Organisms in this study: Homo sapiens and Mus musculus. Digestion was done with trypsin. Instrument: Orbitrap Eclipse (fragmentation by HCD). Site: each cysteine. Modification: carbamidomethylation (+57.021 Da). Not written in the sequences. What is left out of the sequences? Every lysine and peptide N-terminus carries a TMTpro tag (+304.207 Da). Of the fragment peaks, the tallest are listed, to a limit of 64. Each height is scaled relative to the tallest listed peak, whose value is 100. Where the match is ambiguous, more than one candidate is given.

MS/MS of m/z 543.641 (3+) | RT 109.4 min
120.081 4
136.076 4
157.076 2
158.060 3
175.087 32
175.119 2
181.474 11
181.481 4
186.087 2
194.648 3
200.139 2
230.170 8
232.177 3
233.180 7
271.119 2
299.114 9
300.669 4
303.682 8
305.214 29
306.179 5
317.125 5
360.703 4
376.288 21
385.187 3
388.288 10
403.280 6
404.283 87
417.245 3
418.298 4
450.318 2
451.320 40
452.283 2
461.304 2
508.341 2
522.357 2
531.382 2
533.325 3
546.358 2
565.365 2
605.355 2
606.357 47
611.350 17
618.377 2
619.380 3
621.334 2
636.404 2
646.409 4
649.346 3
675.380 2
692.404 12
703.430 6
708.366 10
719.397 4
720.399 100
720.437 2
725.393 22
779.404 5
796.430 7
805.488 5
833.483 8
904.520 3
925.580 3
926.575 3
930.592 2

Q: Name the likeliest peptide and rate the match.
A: VW[Oxidation]NLANCK, probability 90%

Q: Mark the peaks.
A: 451.320 y(1); 611.350 y(2); 306.179 y(2)(2+); 725.393 y(3); 796.430 y(4); 404.283 b(1); 606.357 b(2); 720.399 b(3); 833.483 b(4); 904.520 b(5); 708.366 y(3)-NH3; 779.404 y(4)-NH3; 376.288 a(1); 692.404 a(3); 805.488 a(4); 186.087 int AN; 317.125 int W[Oxidation]N; 305.214 intact tag

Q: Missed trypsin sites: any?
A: Zero missed sites.

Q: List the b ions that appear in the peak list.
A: b1, b2, b3, b4 and b5.

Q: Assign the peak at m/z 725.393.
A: m/z 725.393 is identified as y(3), representing the last 3 residues (NCK), charge 1+.